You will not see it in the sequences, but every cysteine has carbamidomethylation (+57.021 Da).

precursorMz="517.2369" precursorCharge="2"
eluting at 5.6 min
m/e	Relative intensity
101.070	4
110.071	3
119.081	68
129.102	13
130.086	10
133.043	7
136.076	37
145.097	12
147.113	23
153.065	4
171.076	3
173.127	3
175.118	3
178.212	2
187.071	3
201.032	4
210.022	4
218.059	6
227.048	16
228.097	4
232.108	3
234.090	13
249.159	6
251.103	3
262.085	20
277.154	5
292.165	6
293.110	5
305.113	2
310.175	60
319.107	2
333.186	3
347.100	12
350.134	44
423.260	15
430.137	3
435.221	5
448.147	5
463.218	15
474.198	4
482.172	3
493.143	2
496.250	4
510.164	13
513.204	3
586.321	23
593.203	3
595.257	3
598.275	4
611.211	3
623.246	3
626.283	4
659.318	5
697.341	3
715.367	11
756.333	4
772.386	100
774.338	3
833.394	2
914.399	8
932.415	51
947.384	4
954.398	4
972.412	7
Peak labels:
- y1-18, 129.102
- y1-17, 130.086
- C(cam) immonium, 133.043
- Y immonium, 136.076
- y1, 147.113
- internal-GE, 187.071
- internal-CG, 218.059
- a2, 234.090
- internal-YI-28, 249.159
- b2, 262.085
- internal-YI, 277.154
- y2-18, 292.165
- internal-EY, 293.110
- y2, 310.175
- b3, 319.107
- internal-CGE, 347.100
- internal-GEY, 350.134
- y3, 423.260
- b4-18, 430.137
- b4, 448.147
- internal-GEYI, 463.218
- internal-CGEY, 510.164
- y4, 586.321
- b5-18, 593.203
- b5, 611.211
- y5, 715.367
- y6, 772.386
- y7-18, 914.399
- y7, 932.415
Assignment: TCGEYIYK
Confidence: firm, 99%
Modified residues: only the fixed ones; Monoisotopic mass: 1032.4586 Da; Precursor mass error: +0.6 ppm; Explained intensity: 72%; Bond coverage: 7 of 7; Observed mass: 1032.459 Da

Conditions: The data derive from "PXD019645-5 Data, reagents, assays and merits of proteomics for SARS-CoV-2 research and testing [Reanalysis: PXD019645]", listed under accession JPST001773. enzyme=trypsin. Source instrument: Orbitrap Fusion Lumos.